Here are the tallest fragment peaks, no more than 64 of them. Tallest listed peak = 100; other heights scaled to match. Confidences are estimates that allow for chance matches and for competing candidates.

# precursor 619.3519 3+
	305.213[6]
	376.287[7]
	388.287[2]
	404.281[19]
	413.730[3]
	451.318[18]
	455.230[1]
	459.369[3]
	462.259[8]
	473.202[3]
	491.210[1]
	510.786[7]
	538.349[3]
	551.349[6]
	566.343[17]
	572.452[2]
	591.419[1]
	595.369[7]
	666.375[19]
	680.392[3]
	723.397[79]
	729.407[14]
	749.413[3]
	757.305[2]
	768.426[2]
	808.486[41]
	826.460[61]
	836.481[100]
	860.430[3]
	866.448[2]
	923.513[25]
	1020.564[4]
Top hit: [TMTpro]-VFDGIPPPYDK[TMTpro] (99%)
Molecular formula: C76[13C]14H136N14[15N]4O23
Monoisotopic mass: 1855.0377 Da
Precursor error: -2.1 ppm
Explained intensity: 93%
Bonds covered: 10 of 10
Residues the ladder does not order: none
Peak assignments: 451.318 [y1+ +K[TMTpro]], 566.343 [y2+ +D], 729.407 [y3+ +Y], 826.460 [y4+ +P], 413.730 [y4++], 923.513 [y5+ +P], 462.259 [y5++], 1020.564 [y6+ +P], 510.786 [y6++], 404.281 [b1+ +[TMTpro]-V], 551.349 [b2+ +F], 666.375 [b3+ +D], 723.397 [b4+ +G], 836.481 [b5+ +I], 376.287 [a1+], 808.486 [a5+], 455.230 [internal PPPY], 473.202 [internal PPYD], 305.213 [intact tag]

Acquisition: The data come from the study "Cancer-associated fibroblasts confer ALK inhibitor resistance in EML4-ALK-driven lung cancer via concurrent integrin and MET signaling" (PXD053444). Material from Homo sapiens was analysed. Conditions of this sample: run type: fraction series; extract: whole proteome (no phospho-enrichment); tmt channels: vehicle (DMSO) or ALK inhibitor (AL1), monoculture or coculture with fibroblasts, 4 replicates each; fraction: 17. Proteins were digested with trypsin. The instrument used was Q Exactive.